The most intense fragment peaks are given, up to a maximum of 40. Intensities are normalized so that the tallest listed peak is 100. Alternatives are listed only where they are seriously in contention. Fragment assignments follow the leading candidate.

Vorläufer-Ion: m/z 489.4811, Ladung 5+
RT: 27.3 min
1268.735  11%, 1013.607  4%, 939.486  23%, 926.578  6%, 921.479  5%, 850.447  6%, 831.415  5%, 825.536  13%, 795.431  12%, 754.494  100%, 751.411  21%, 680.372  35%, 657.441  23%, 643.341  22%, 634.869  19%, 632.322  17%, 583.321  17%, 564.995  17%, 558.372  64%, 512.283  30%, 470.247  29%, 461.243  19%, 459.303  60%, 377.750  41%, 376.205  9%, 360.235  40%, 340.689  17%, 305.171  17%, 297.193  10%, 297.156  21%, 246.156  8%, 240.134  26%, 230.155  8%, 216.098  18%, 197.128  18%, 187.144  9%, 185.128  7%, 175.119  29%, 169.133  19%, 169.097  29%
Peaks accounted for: 175.119 y1, 360.235 y3, 459.303 y4, 230.155 y4^2+, 558.372 y5, 657.441 y6, 754.494 y7, 377.750 y7^2+, 825.536 y8, 926.578 y9, 1013.607 y10, 1268.735 y13, 634.869 y13^2+, 564.995 y17^3+, 216.098 b2, 512.283 b5, 305.171 b6^2+, 680.372 b7, 340.689 b7^2+, 751.411 b8, 376.205 b8^2+, 169.097 internal PA, 169.133 internal PV-CO, 197.128 internal PV, 240.134 internal APA, 297.156 internal PAQ, 297.193 internal KPA
Call: SQKPAPAAPAQKPGTSTAPVVVGKR
Match confidence: near certain, 99%
Mods: none | Monoisotopic mass: 2442.3707 Da | Error: -0.6 ppm | Matched intensity: 80% | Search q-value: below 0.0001 | Protein match: Kinesin-like protein (Kifc1, A0A068BFR6) | Order not fixed by the main ion series: S1-Q2, K3-A5, P9-K12, P13-T15, G23-K24

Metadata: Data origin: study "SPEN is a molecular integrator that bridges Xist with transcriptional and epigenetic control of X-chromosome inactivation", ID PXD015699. Sample: Mus musculus. Proteins were digested with trypsin. Which instrument and fragmentation? Q Exactive HF-X and HCD.